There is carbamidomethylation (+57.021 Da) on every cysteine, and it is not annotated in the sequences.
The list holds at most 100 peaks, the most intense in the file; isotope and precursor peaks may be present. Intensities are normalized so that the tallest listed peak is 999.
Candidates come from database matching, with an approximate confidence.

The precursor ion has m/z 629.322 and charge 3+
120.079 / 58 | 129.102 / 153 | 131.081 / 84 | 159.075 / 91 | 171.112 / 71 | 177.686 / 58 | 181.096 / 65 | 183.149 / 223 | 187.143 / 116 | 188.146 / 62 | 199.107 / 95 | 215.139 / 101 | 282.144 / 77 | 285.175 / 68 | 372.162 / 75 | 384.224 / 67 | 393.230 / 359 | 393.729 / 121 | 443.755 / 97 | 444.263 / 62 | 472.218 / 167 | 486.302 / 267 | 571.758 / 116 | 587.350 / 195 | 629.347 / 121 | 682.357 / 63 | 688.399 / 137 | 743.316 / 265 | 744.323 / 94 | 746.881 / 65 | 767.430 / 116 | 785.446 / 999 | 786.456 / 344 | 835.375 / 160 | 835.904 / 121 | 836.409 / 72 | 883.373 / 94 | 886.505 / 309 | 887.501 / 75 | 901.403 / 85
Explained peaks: 486.30 = y4; 587.35 = y5; 688.40 = y6; 785.45 = y7; 393.23 = y7++; 886.51 = y8; 443.76 = y8++; 159.08 = b2; 901.40 = b9; 285.18 = y5-H2O++; 767.43 = y7-H2O; 384.22 = y7-H2O++; 883.37 = b9-H2O; 131.08 = a2; 171.11 = int(TP-CO); 181.10 = int(TP-H2O); 187.14 = int(IT-CO); 199.11 = int(TP); 215.14 = int(IT); 393.73 = y7++ isotope; 887.50 = y8 isotope
Candidate peptides:
1. GTPISDTNDVTPTTPITR (0.90)
Mods: none
Calculated mass: 1884.9429 Da
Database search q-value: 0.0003
Protein: Inosine-5'-monophosphate dehydrogenase (T22D1.3, Q9GZH3)
Precursor neutral mass: 1884.944 Da
Residues the ladder does not order: G1-T2, P3-D9, P15-R18

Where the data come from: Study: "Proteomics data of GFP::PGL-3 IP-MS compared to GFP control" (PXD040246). Species: Caenorhabditis elegans. For digestion, trypsin was used. Data were collected with HCD fragmentation on Orbitrap Exploris 480.